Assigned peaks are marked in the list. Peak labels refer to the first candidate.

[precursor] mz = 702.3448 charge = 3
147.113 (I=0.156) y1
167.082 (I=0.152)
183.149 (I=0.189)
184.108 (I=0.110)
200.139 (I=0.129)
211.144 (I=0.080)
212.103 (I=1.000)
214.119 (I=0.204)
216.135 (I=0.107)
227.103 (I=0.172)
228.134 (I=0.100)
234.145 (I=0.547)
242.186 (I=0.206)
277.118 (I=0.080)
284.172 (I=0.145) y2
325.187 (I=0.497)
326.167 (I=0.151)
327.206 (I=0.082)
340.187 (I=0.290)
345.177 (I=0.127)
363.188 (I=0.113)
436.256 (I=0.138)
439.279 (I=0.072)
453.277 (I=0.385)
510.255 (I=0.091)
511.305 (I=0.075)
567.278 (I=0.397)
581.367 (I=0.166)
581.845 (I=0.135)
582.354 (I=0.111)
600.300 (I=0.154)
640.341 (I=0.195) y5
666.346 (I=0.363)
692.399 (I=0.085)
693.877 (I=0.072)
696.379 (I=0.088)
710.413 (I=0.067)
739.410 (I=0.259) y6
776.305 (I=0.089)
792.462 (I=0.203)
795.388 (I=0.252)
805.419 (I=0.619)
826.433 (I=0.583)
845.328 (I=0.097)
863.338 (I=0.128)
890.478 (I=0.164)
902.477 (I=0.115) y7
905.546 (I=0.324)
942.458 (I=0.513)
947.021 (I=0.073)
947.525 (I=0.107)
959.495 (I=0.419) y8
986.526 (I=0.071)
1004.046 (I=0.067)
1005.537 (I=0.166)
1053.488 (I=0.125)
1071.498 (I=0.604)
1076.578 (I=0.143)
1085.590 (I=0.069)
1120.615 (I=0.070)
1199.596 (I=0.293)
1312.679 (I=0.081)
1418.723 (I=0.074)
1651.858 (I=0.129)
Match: GLPLDYGDDSLGYVENIHK
Assignment confidence: 90%
PTMs: none | Matched intensity: 10% | Bonds covered: 6 of 18 | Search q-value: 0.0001 | Measured neutral mass: 2104.013 Da | Order not fixed by the main ion series: G1-L11, E15-I17

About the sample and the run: This sample is of Maribacter sp. MAR_2009_72 origin. The sample: strain: MAR_2009_72 (DSM 29384); material: cells; medium: HaHa_100V with 0.3 g/L casamino acids; treatment: galactose; dose: 2 g/L; time: harvest at OD600 0.25. The proteins underwent trypsin digestion. The instrument in this experiment was Q Exactive HF; ions were fragmented by HCD.